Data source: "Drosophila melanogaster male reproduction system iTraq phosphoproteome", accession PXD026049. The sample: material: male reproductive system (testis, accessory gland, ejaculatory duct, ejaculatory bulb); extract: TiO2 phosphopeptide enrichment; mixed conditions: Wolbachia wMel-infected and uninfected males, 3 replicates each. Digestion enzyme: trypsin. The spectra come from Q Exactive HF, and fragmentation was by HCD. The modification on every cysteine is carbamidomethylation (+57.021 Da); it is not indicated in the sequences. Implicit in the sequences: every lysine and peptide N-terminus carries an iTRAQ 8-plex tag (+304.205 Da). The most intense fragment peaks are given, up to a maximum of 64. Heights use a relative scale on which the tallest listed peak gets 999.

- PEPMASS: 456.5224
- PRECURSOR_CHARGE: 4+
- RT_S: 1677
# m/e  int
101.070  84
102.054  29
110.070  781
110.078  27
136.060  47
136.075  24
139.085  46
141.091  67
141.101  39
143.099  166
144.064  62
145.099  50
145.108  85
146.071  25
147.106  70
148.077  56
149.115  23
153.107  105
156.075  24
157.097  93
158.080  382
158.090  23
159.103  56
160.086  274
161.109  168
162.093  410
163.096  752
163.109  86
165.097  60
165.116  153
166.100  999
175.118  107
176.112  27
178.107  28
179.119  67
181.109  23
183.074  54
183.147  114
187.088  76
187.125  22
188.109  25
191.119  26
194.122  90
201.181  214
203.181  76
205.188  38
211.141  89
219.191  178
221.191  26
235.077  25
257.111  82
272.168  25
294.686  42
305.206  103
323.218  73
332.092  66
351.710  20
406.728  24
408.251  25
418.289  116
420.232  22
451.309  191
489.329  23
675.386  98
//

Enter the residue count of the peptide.
It has 12 residues.

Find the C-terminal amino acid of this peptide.
That is lysine (K).

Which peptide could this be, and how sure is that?
IAADHPLVGGHK (confidence 98%)

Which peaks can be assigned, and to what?
| m/z | ion |
|---|---|
| 451.309 | y1 |
| 294.686 | y2^2+ |
| 351.710 | y4^2+ |
| 418.289 | b1 |
| 489.329 | b2 |
| 675.386 | b4 |
| 406.728 | b5^2+ |
| 110.070 | immonium H |
| 305.206 | whole tag |

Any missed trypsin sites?
It has none.

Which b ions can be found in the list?
b1, b2, b4 and b5.

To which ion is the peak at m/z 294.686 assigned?
The identity of the m/z 294.686 peak is y2^2+: the last 2 residues (HK), charge 2+.